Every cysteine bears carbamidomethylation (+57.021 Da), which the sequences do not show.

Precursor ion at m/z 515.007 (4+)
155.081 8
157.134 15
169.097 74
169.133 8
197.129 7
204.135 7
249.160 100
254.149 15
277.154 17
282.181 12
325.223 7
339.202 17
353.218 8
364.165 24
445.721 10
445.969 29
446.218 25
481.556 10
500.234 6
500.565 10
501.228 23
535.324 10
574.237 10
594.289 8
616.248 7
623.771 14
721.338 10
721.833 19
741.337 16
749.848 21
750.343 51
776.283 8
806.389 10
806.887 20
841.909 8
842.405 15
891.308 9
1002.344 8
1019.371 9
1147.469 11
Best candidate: YLPAIGPVVKQDCN[+0.9840]HCGK (prob. 90%)
PTMs: deamidation on N14; Chemical formula: C89H141N25O27S2; Calculated monoisotopic mass: 2055.9870 Da; Intensity explained: 87%; Observed mass: 2055.999 Da
Ion assignments: 155.081 GP internal | 169.097 PA internal | 169.133 PV-CO internal | 197.129 PV internal | 204.135 y2 | 249.160 a2 | 254.149 GPV internal | 277.154 b2 | 282.181 LPA internal | 339.202 PAIG internal | 353.218 GPVV internal | 364.165 y3 | 445.969 y16 4+ | 446.218 y16 4+ iso1 | 481.556 y12 3+ | 500.565 y13 3+ | 501.228 y4 | 535.324 PAIGPV internal | 574.237 y9 2+ | 594.289 y16 3+ | 616.248 y5 | 623.771 y10 2+ | 721.833 y12 2+ | 741.337 y13-H2O 2+ | 750.343 y13 2+ | 776.283 y6 | 806.887 y14 2+ | 842.405 y15 2+ | 891.308 y7 | 1002.344 y8-NH3 | 1019.371 y8 | 1147.469 y9

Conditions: Digestion enzyme: trypsin. For these measurements the instrument was Q Exactive.